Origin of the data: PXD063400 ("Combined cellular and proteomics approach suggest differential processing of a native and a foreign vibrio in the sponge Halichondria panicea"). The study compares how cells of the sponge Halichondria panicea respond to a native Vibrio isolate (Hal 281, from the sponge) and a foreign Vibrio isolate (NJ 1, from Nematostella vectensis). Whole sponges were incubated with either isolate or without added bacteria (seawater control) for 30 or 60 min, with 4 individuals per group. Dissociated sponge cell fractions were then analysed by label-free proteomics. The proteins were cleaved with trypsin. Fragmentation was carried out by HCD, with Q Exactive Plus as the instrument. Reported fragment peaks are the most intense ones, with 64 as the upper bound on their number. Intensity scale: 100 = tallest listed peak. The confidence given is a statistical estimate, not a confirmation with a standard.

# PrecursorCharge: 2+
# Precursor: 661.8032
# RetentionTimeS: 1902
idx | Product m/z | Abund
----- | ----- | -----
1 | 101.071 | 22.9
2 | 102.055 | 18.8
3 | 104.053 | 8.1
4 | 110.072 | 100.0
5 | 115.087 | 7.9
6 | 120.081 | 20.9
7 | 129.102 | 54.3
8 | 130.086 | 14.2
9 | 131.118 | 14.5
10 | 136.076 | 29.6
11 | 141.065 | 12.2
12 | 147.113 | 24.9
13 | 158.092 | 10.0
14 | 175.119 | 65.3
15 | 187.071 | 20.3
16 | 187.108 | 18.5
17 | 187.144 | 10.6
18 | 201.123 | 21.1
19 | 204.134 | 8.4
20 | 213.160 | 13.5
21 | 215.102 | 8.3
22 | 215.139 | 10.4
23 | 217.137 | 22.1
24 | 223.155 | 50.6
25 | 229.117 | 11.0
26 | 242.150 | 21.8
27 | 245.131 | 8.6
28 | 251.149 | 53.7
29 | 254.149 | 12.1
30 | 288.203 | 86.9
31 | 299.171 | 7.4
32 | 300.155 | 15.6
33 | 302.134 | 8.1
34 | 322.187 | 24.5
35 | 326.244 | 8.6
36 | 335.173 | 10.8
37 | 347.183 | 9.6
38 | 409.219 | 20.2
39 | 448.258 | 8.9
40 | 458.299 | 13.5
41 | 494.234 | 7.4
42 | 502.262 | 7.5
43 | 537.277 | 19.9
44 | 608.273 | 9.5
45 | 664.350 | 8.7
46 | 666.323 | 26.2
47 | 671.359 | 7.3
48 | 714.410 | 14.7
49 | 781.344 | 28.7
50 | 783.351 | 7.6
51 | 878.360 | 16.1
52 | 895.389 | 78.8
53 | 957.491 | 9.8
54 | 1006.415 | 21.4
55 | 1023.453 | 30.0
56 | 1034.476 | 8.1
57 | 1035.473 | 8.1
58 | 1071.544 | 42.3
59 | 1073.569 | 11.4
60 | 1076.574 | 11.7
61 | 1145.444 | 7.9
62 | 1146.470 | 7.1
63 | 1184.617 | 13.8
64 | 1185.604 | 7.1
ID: ADLQNDEQSFR (very strong)
Modified residues: none | Formula: C54H83N17O22 | Monoisotopic mass: 1321.5899 Da | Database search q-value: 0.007 | Precursor neutral mass: 1321.592 Da
Annotation:
175.119: y1 +R
322.187: y2 +F
409.219: y3 +S
537.277: y4 +Q
666.323: y5 +E
781.344: y6 +D
895.389: y7 +N
1023.453: y8 +Q
187.071: b2 +AD
300.155: b3 +L
158.092: y1-NH3
878.360: y7-NH3
1006.415: y8-NH3
101.071: imm. Q
102.055: imm. E
120.081: imm. F